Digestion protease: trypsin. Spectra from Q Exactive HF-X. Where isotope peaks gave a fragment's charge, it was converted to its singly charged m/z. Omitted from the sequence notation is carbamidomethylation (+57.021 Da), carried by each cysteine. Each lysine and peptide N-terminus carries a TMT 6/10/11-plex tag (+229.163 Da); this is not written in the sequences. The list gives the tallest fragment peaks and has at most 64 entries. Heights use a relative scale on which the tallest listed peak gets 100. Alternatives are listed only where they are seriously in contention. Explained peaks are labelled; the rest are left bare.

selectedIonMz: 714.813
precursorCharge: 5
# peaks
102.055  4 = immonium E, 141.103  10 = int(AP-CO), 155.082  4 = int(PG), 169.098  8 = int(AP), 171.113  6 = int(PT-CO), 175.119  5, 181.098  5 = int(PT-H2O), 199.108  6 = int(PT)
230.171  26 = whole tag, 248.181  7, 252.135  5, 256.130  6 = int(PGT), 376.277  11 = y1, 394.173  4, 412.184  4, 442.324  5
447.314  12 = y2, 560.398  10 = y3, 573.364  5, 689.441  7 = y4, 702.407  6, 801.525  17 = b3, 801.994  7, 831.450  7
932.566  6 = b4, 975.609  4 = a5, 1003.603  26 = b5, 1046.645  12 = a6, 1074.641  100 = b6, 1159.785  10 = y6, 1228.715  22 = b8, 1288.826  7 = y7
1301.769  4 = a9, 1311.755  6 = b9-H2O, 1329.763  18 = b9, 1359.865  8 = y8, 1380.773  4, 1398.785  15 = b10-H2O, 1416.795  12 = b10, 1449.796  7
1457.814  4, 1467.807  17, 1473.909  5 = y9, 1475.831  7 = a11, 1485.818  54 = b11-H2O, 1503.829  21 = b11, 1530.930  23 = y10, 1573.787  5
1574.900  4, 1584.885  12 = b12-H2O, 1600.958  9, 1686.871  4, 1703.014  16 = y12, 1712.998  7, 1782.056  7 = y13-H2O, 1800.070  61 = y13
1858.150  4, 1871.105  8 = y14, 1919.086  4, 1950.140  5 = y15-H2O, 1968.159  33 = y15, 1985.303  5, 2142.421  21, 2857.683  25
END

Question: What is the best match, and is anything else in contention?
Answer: VKDMAAPGTSSVPAPTAGNAEKLEIAK
Confidence in the match: 99%

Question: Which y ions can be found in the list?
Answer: y1, y2, y3, y4, y6, y7, y8, y9, y10, y12, y13, y14 and y15.

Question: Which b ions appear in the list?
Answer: b3, b4, b5, b6, b8, b9, b10 and b11.

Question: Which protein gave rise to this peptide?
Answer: Probable ATP-dependent RNA helicase DDX46 (DDX46, Q7L014), residues 827 to 853.

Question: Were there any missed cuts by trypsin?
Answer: 2 missed, following K2 and K22.